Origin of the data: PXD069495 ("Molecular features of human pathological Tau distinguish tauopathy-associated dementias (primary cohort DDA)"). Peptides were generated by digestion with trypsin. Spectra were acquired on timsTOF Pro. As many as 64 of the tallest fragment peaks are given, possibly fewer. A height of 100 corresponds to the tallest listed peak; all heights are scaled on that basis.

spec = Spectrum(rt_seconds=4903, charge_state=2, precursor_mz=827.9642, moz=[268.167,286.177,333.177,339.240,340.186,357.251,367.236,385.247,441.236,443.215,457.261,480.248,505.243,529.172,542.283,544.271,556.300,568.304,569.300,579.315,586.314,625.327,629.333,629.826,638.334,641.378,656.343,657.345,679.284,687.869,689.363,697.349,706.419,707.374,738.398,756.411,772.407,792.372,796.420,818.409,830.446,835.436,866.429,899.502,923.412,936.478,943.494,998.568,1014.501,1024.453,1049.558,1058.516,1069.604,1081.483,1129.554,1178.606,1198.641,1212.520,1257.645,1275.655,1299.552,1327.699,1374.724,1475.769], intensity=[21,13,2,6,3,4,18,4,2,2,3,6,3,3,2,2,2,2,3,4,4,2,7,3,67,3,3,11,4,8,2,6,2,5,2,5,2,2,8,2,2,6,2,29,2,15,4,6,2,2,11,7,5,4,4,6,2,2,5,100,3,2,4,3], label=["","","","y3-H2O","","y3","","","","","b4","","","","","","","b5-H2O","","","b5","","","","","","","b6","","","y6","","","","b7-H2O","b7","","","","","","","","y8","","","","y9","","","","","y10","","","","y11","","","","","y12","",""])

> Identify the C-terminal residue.
K = lysine.

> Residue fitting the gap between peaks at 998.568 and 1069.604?
The observed gap, 71.036, agrees with the residue mass of alanine (A), 71.037.

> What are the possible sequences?
#1 TLLEEAVPLSC(pam)ALPK | 0.99

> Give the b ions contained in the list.
b4, b5, b6 and b7.

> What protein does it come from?
CAP-Gly domain-containing linker protein 3 (CLIP3, Q96DZ5), residues 260 to 274.

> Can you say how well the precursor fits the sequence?
The computed m/z is 827.9578; the error is therefore +7.7 ppm.